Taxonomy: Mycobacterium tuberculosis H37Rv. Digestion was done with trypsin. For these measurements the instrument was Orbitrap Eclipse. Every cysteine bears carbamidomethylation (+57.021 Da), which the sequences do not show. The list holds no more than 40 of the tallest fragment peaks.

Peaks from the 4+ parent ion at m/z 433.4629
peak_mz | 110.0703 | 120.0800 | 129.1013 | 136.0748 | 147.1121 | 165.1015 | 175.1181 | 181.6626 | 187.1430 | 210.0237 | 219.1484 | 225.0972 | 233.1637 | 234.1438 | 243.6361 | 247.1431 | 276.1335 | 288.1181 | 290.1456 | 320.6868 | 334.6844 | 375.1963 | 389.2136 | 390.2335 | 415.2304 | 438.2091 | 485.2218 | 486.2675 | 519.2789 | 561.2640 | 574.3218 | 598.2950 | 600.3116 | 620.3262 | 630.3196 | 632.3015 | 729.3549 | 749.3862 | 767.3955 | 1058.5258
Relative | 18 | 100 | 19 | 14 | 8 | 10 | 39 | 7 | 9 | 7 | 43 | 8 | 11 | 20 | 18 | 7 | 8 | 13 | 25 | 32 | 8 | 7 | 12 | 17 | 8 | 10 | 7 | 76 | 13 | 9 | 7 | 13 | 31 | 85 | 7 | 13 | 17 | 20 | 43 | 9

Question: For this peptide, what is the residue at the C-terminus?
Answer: Residue: arginine (R).

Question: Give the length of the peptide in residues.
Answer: 14 residues in total.

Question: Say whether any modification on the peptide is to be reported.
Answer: Yes. Present: oxidation on M4.

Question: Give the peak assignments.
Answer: 110.0703: imm H | 120.0800: imm F | 175.1181: y1 | 225.0972: internal HS | 233.1637: a2 | 243.6361: y4^2 | 276.1335: internal FQ | 290.1456: y2 | 389.2136: b3 | 486.2675: y4 | 598.2950: y10^2 | 600.3116: y5 | 729.3549: y6 | 1058.5258: y9

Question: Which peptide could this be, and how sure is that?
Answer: {"LFQM[Oxidation]HSNKENPVDR": "99%"}
Probably mixed in: VFTEGVSK, charge 2, m/z 433.74; its peaks: 147.1121: y1 | 234.1438: y2 | 247.1431: b2 | 390.2335: y4 | 519.2789: y5 | 620.3262: y6 | 767.3955: y7